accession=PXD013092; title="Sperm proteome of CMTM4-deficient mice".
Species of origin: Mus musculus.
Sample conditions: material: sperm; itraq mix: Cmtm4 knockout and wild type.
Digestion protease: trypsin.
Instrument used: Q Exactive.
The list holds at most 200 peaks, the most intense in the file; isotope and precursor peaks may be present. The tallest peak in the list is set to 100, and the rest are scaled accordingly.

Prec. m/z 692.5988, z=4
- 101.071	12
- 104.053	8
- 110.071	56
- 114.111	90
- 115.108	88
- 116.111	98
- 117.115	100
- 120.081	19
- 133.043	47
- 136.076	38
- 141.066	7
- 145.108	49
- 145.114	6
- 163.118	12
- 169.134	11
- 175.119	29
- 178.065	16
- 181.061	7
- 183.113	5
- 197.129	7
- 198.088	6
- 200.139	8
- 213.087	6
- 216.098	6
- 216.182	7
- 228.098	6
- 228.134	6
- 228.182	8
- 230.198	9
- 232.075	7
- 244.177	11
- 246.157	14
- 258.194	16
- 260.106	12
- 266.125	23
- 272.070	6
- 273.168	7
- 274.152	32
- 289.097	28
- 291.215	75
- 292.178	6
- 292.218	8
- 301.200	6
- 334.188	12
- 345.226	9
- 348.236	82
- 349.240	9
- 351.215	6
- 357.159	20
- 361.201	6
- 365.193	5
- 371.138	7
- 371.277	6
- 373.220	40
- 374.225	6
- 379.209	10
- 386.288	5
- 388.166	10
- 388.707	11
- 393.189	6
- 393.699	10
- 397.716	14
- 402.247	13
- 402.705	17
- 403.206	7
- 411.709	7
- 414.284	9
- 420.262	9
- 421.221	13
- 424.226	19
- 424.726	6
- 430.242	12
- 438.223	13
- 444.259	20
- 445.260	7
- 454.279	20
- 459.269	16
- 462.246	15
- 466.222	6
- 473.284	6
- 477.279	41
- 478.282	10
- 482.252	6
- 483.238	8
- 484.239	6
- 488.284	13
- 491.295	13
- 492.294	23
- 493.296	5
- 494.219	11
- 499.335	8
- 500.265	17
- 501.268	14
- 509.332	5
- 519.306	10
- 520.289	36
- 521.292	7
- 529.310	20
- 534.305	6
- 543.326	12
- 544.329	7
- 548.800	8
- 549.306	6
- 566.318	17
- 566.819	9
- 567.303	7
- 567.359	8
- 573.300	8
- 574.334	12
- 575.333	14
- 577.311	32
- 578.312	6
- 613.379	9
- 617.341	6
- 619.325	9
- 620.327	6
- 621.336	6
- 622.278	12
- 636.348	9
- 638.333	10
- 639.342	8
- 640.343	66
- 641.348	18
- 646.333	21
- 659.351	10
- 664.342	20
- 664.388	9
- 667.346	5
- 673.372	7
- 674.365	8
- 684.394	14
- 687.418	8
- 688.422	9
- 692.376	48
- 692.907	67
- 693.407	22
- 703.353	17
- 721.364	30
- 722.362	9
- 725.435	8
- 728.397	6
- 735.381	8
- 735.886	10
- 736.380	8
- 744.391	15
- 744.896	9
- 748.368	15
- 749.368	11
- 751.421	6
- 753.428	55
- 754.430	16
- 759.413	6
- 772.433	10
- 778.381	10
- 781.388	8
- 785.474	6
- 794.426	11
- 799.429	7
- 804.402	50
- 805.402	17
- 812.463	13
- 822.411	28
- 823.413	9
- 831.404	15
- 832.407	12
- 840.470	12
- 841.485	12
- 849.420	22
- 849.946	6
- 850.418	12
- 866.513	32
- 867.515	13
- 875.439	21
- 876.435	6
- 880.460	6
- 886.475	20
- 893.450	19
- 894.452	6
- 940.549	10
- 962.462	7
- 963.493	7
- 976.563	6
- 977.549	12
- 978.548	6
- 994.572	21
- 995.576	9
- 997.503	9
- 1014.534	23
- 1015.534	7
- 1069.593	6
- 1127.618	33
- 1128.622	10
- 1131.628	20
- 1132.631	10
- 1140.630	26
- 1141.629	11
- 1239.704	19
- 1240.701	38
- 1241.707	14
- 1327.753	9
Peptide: [iTRAQ4plex]-EVFGSGTAC[Carbamidomethyl]QVC[Carbamidomethyl]PVHQILYEGK[iTRAQ4plex] - 99%
Mods: an iTRAQ 4-plex tag on the N-terminus, carbamidomethylation on C9, carbamidomethylation on C12 and an iTRAQ 4-plex tag on K22 | Formula: C116[13C]6H191N31[15N]2O36S2 | Error: -1.9 ppm | Matched intensity: 57% | Bonds covered: 18 of 21 | Protein match: Branched-chain-amino-acid aminotransferase, mitochondrial (Bcat2, O35855) | Protein positions: 335-356 | Taxon: Mus musculus | Neutral mass: 2766.366 Da | Order taken from the database: C9-V11, P13-V14
Peak labels: 117.12 = tag reporter, 116.11 = tag reporter, 114.11 = tag reporter, 115.11 = tag reporter, 348.24 = y2, 291.22 = y1, 640.34 = y4, 110.07 = imm(H), 753.43 = y5, 804.40 = b7-H2O, 145.11 = whole tag, 133.04 = imm(C(cam)), 477.28 = y3, 373.22 = b2, 136.08 = imm(Y), 520.29 = b3, 274.15 = b1, 577.31 = b4, 866.51 = y6, 721.36 = b6, 822.41 = b7, 289.10 = internal-C[Carbamidomethyl]Q, 266.13 = internal-HQ, 492.29 = a3, 646.33 = b5-H2O, 994.57 = y7, 875.44 = b8-H2O, 1131.63 = y8, 357.16 = internal-VC[Carbamidomethyl]P, 664.34 = b5, 893.45 = b8, 120.08 = imm(F), 641.35 = y4 iso1, 805.40 = b7-H2O iso1, 566.32 = y8++, 703.35 = b6-H2O, 459.27 = y3-H2O, 754.43 = y5 iso1, 462.25 = internal-PVHQ, 744.39 = y11++, 246.16 = a1, 575.33 = internal-PVHQI, 867.52 = y6 iso1, 101.07 = imm(Q), 977.55 = y7-NH3, 334.19 = internal-PVH, 260.11 = internal-VC[Carbamidomethyl], 494.22 = internal-C[Carbamidomethyl]PVH, 169.13 = internal-PV-CO, 379.21 = internal-HQI, 388.17 = internal-C[Carbamidomethyl]QV, 735.89 = y11-NH3++, 478.28 = y3 iso1, 1132.63 = y8 iso1, 566.82 = y8++ iso1, 1327.75 = y10, 744.90 = y11++ iso1, 995.58 = y7 iso1, 636.35 = a5, 722.36 = b6 iso1, 345.23 = a2, 349.24 = y2 iso1, 823.41 = b7 iso1, 200.14 = internal-QV-CO, 292.22 = y1 iso1, 521.29 = b3 iso1, 197.13 = internal-PV, 232.08 = internal-AC[Carbamidomethyl], 876.44 = b8-H2O iso1, 894.45 = b8 iso1, 228.13 = internal-QV, 374.23 = b2 iso1, 976.56 = y7-H2O, 578.31 = b4 iso1, 978.55 = y7-NH3 iso1, 365.19 = internal-VHQ, 493.30 = a3 iso1